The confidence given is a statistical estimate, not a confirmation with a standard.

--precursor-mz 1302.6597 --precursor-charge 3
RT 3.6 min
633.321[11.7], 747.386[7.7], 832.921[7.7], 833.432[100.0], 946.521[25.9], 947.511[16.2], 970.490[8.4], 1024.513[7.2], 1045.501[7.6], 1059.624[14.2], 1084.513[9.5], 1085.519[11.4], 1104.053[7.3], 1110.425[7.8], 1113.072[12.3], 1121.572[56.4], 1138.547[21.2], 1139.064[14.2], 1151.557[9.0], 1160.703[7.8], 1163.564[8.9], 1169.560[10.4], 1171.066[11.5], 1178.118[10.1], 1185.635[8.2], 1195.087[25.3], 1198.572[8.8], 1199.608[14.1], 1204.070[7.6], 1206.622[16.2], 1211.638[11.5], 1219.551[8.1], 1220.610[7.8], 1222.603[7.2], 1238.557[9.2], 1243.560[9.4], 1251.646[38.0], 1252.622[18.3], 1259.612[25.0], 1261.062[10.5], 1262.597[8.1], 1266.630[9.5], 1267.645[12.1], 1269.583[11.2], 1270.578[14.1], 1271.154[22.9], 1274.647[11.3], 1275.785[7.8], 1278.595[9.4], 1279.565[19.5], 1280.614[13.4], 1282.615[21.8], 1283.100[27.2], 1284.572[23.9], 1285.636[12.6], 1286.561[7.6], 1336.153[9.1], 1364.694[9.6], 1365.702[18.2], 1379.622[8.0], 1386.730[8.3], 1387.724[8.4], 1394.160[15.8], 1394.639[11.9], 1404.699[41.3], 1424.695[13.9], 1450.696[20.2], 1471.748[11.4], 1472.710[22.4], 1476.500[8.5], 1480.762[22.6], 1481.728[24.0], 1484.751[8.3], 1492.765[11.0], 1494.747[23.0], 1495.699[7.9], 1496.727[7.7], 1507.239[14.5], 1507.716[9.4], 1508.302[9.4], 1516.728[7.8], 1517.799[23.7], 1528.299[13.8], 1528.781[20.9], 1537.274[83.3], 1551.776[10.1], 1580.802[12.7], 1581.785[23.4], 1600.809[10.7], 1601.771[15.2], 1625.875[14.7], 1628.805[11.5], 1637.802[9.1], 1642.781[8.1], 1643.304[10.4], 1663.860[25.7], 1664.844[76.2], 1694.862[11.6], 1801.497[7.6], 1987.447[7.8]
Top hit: AIEN[+0.9840]VEGPIRDAVEGLPAEDQALIDETLISLDGSLNK (80%); else other (20%)
Measured neutral mass: 3904.957 Da
Fragment assignments: y6 (633.32); b16^2+ (832.92); y8 (833.43); y9 (946.52); y10 (1059.62); y21-NH3^2+ (1113.07); y21^2+ (1121.57); b22^2+ (1138.55); y22^2+ (1178.12); b23^2+ (1195.09); y23^2+ (1206.62); b24^2+ (1251.65); b12 (1266.63); y24^2+ (1271.15); b26-H2O^2+ (1364.69); b13 (1365.70); y13-H2O (1386.73); y13-H2O isotope (1387.72); y13 (1404.70); b28-H2O^2+ (1471.75); b28^2+ (1480.76); b14 (1494.75); y14 (1517.80); b29-H2O^2+ (1528.30); b29-NH3^2+ (1528.78); b29^2+ (1537.27); b15 (1551.78); b30^2+ (1580.80); b31-NH3^2+ (1628.81); b16 (1664.84); b32^2+ (1694.86)

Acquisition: Peptides were produced with trypsin as the protease. Fragmentation was carried out by CID, with LTQ Orbitrap Velos as the instrument.